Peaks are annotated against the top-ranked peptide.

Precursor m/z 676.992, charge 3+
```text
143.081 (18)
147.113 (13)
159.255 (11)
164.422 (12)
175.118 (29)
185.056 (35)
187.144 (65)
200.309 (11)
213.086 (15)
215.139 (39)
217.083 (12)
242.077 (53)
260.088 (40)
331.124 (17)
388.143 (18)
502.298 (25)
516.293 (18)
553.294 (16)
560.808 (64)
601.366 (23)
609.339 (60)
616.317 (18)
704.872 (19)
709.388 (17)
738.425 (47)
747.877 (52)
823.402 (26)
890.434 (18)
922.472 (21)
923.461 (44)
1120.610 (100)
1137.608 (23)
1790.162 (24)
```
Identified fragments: y1 (175.118); y4 (502.298); y5 (601.366); y6 (738.425); y10 (1120.610); y10++ (560.808); y14++ (747.877); b3 (260.088); b4 (331.124); b5 (388.143); b2-H2O (185.056); b3-H2O (242.077); PD internal (213.086); SE internal (217.083)
Leading candidate: DSGAGFSASEPDAVHVVLDR (0.90)
PTMs: none | Chemical formula: C86H133N25O32 | Theoretical neutral mass: 2027.9548 Da | Explained intensity: 53% | Organism: Mus musculus | Precursor neutral mass: 2027.954 Da | Stretches of unproven order: D1-G3, S7-E10, P11-V14, V17-D19

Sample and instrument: Biological source: Mus musculus. Retinal proteomes of inherited retinal degeneration mouse models were compared with age- and sex-matched wild-type mice to find shared disease pathways and possible drug targets in retinitis pigmentosa. This set holds the rd10 cohort reared in darkness to postnatal day 28, then moved to cyclic light and sampled at postnatal day 38, with 6 rd10 and 6 wild-type retinas analysed by data-dependent acquisition. The sample: material: retina; genotype: Pde6b rd10 homozygous; health: retinitis pigmentosa model; time: postnatal day 38; setting: dark rearing to postnatal day 28, then cyclic light rearing for 9 days; sex: female. Cleavage enzyme: trypsin. Instrument: Q Exactive; fragmentation: HCD.